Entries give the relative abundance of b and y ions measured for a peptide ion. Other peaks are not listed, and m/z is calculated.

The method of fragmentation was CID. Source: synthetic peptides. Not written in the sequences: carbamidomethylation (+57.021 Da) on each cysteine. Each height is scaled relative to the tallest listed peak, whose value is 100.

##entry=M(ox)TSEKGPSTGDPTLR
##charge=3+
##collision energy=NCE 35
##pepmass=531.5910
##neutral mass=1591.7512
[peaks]
175.119 <5> "y(1)";
195.129 <3> "y(3)++";
243.655 <17> "y(4)++";
249.090 <13> "b(2)";
288.203 <2> "y(2)";
297.134 <1> "b(5)++";
301.169 <2> "y(5)++";
329.680 <3> "y(6)++";
336.122 <2> "b(3)";
374.171 <7> "b(7)++";
380.203 <7> "y(7)++";
389.251 <6> "y(3)";
417.687 <6> "b(8)++";
423.719 <5> "y(8)++";
465.165 <5> "b(4)";
468.211 <11> "b(9)++";
472.246 <7> "y(9)++";
486.303 <100> "y(4)";
500.757 <18> "y(10)++";
554.235 <29> "b(11)++";
564.804 <6> "y(11)++";
593.260 <2> "b(5)";
601.330 <16> "y(5)";
629.325 <17> "y(12)++";
650.281 <5> "b(6)";
653.285 <4> "b(13)++";
658.352 <27> "y(6)";
672.841 <81> "y(13)++";
709.827 <4> "b(14)++";
723.365 <19> "y(14)++";
747.334 <7> "b(7)";
759.400 <9> "y(7)";
834.366 <5> "b(8)";
846.432 <7> "y(8)";
935.414 <4> "b(9)";
943.484 <1> "y(9)";
992.435 <1> "b(10)";
1000.506 <2> "y(10)";
1107.462 <2> "b(11)";
1128.601 <1> "y(11)"

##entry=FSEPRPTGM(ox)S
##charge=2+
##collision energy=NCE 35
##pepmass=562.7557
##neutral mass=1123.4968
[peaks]
235.108 <11> "b(2)";
253.085 <2> "y(2)";
309.156 <1> "b(5)++";
310.107 <3> "y(3)";
332.658 <1> "y(6)++";
364.150 <15> "b(3)";
381.184 <6> "y(7)++";
408.206 <1> "b(7)++";
411.154 <1> "y(4)";
436.717 <6> "b(8)++";
445.705 <7> "y(8)++";
461.203 <1> "b(4)";
489.221 <5> "y(9)++";
508.207 <17> "y(5)";
510.234 <75> "b(9)++";
617.304 <16> "b(5)";
664.308 <3> "y(6)";
714.357 <2> "b(6)";
761.361 <100> "y(7)";
815.405 <6> "b(7)";
872.426 <7> "b(8)";
890.404 <21> "y(8)";
977.436 <6> "y(9)";
1019.461 <1> "b(9)"

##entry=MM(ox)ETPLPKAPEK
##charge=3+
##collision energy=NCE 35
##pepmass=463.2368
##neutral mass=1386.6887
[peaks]
147.113 <5> "y(1)";
187.108 <4> "y(3)++";
276.155 <1> "y(2)";
279.083 <10> "b(2)";
335.200 <25> "y(6)++";
373.208 <5> "y(3)";
391.742 <4> "y(7)++";
408.126 <5> "b(3)";
440.269 <26> "y(8)++";
444.245 <28> "y(4)";
490.792 <21> "y(9)++";
508.251 <2> "b(9)++";
509.173 <11> "b(4)";
555.314 <89> "y(10)++";
556.778 <9> "b(10)++";
572.340 <9> "y(5)";
606.226 <11> "b(5)";
621.299 <18> "b(11)++";
628.831 <100> "y(11)++";
669.393 <30> "y(6)";
719.310 <9> "b(6)";
782.477 <1> "y(7)";
816.363 <1> "b(7)";
879.530 <6> "y(8)";
944.458 <1> "b(8)";
980.578 <1> "y(9)";
1015.495 <1> "b(9)";
1112.548 <1> "b(10)"

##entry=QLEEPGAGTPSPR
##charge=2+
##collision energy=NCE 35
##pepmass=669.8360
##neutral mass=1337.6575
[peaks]
242.150 <5> "b(2)";
272.172 <3> "y(2)";
343.185 <1> "y(7)++";
359.204 <1> "y(3)";
371.193 <8> "b(3)";
420.222 <33> "y(9)++";
456.257 <32> "y(4)";
500.235 <19> "b(4)";
549.265 <1> "y(11)++";
557.304 <8> "y(5)";
597.288 <2> "b(5)";
605.807 <2> "y(12)++";
614.326 <23> "y(6)";
654.309 <2> "b(6)";
685.363 <5> "y(7)";
725.346 <4> "b(7)";
742.384 <5> "y(8)";
782.368 <2> "b(8)";
839.437 <100> "y(9)";
883.416 <9> "b(9)";
968.480 <15> "y(10)";
980.468 <1> "b(10)";
1067.500 <2> "b(11)";
1097.522 <17> "y(11)";
1164.553 <1> "b(12)";
1210.606 <1> "y(12)"

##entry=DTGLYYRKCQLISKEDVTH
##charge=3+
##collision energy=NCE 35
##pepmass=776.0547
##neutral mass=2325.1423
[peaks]
217.082 <1> "b(2)";
236.114 <1> "y(4)++";
257.124 <5> "y(2)";
274.103 <3> "b(3)";
356.193 <5> "y(3)";
364.682 <1> "y(6)++";
387.187 <5> "b(4)";
408.198 <1> "y(7)++";
435.211 <1> "b(7)++";
464.740 <1> "y(8)++";
471.220 <7> "y(4)";
499.259 <3> "b(8)++";
521.282 <1> "y(9)++";
550.251 <4> "b(5)";
579.274 <4> "b(9)++";
585.312 <2> "y(10)++";
600.262 <6> "y(5)";
643.303 <7> "b(10)++";
665.327 <6> "y(11)++";
699.845 <10> "b(11)++";
713.314 <5> "b(6)";
728.357 <9> "y(6)";
729.375 <7> "y(12)++";
756.387 <15> "b(12)++";
799.903 <7> "b(13)++";
807.425 <5> "y(13)++";
815.389 <29> "y(7)";
863.951 <11> "b(14)++";
869.415 <6> "b(7)";
888.957 <19> "y(14)++";
928.472 <30> "b(15)++";
928.473 <30> "y(8)";
970.488 <39> "y(15)++";
985.986 <37> "b(16)++";
997.510 <8> "b(8)";
1027.030 <6> "y(16)++";
1035.520 <34> "b(17)++";
1041.557 <6> "y(9)";
1055.541 <19> "y(17)++";
1086.044 <100> "b(18)++";
1157.541 <1> "b(9)";
1169.616 <1> "y(10)";
1285.599 <2> "b(10)";
1329.647 <1> "y(11)";
1398.683 <2> "b(11)";
1457.742 <1> "y(12)";
1511.767 <4> "b(12)";
1598.800 <1> "b(13)";
1613.843 <1> "y(13)";
1726.895 <1> "b(14)";
1855.937 <1> "b(15)"